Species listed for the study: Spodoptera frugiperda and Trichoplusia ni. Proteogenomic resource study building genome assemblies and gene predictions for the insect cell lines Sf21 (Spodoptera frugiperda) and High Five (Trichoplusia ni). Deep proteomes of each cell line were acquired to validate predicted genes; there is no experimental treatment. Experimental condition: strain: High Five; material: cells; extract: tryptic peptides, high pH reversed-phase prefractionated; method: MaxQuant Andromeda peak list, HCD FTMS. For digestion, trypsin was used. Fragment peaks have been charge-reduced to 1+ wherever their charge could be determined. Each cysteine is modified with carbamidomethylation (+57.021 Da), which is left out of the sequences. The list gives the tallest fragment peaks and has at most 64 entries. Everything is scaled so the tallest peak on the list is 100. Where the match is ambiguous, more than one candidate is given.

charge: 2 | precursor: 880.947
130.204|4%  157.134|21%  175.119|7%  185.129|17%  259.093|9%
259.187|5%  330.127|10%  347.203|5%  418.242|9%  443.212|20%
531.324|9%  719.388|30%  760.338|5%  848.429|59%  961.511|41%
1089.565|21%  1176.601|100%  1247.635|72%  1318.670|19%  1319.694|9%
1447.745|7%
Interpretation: AIEEAASQIEGMLAATR [very high]
Modifications: none; Elemental formula: C73H125N21O27S; Theoretical neutral mass: 1759.8774 Da; Bonds covered: 13 of 16; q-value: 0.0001; Organism: Trichoplusia ni; Order not shown by the fragments: A1-I2, G11-M12, A15-T16
Fragment annotation:
130.204|4%(?)  157.134|21%(a2)  175.119|7%(y1)  185.129|17%(b2)  259.093|9%(internal EE)
259.187|5%(?)  330.127|10%(internal EEA)  347.203|5%(y3)  418.242|9%(y4)  443.212|20%(b4)
531.324|9%(y5)  719.388|30%(y7)  760.338|5%(?)  848.429|59%(y8)  961.511|41%(y9)
1089.565|21%(y10)  1176.601|100%(y11)  1247.635|72%(y12)  1318.670|19%(y13)  1319.694|9%(?)
1447.745|7%(y14)